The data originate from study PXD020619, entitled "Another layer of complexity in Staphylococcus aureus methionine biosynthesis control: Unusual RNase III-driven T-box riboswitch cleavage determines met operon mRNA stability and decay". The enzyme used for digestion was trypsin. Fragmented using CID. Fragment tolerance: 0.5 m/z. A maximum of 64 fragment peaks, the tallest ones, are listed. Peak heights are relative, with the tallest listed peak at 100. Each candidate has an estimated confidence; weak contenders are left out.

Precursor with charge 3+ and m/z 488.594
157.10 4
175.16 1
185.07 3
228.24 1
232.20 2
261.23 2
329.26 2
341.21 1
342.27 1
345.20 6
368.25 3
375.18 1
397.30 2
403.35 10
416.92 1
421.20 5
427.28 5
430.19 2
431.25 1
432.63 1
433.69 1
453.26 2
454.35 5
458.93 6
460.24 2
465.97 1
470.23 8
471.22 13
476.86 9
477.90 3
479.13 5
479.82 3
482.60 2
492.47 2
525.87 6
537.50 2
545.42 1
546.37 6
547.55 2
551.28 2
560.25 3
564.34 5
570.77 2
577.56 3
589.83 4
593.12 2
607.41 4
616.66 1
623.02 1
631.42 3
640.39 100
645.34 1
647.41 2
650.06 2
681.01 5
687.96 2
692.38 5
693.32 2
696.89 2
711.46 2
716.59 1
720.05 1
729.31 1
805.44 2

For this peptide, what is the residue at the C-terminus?
Arginine, R.

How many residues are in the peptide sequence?
12 amino acid residues.

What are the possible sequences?
AITQWEKDFLGR (0.99)

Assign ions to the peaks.
640.39 y10^2, 345.20 y3, 525.87 y8^2, 607.41 y5, 589.83 y9^2, 368.25 y6^2, 185.07 b2, 560.25 b9^2

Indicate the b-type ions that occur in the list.
b2 and b9.

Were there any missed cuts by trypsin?
It contains 1, located after K7.

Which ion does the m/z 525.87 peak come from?
m/z 525.87 is due to y8^2, that is, the last 8 residues (WEKDFLGR), charge 2+.

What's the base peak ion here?
Ion: y10^2. m/z: 640.39. Corresponds to the last 10 residues (TQWEKDFLGR), charge 2+.